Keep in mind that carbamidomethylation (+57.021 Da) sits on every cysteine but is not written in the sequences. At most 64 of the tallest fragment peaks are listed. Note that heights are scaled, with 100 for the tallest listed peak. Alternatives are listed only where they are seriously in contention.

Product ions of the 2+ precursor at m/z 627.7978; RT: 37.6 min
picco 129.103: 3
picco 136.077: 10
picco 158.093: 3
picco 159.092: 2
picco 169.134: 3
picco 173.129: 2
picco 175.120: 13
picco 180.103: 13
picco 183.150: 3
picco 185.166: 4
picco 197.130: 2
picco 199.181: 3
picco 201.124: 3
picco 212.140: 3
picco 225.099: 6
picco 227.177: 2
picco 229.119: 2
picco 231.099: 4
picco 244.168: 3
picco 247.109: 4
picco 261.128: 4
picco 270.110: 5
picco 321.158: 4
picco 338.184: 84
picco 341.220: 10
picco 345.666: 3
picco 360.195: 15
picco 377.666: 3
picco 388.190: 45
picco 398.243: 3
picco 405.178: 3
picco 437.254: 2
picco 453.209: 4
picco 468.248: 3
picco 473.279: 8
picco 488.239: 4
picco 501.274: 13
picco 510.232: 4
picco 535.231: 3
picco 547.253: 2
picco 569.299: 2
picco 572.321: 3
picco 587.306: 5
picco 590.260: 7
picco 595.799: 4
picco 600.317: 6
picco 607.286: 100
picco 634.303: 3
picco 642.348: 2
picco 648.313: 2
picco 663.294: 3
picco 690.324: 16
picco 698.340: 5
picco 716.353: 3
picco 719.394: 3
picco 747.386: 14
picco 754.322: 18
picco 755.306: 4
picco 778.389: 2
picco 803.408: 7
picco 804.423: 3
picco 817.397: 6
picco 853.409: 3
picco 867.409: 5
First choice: (pyro)-QYLLM(ox)PGDYR (0.99)
Modified residues: cyclisation to pyroglutamate on the N-terminus and oxidation on M5
Chemical formula: C57H83N13O17S
Precursor error: +4.8 ppm
Intensity explained: 72%
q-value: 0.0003
From protein: Gamma-crystallin D (CRYGD, P07320)
Protein positions: 143-152
Assignments: Y immonium at 136.077, y1-NH3 at 158.093, y1 at 175.120, internal-LL-CO at 199.181, internal-LL at 227.177, a2 at 247.109, internal-LM(ox) at 261.128, internal-PGD at 270.110, y2-NH3 at 321.158, y2 at 338.184, y6-CH4SO++ at 345.666, a3 at 360.195, y6++ at 377.666, b3 at 388.190, y3 at 453.209, a4 at 473.279, b4 at 501.274, y4 at 510.232, y5-NH3 at 590.260, precursor-CH4SO++ at 595.799, y5 at 607.286, b5 at 648.313, y6-CH4SO at 690.324, y6 at 754.322, y7-CH4SO at 803.408, b8-CH4SO at 853.409, y7 at 867.409

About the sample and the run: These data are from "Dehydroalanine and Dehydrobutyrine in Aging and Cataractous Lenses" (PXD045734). This sample is of Homo sapiens origin. The sample: material: lens fiber cells; extract: urea-insoluble fraction. Digestion was done with trypsin. Acquisition: HCD on Q Exactive.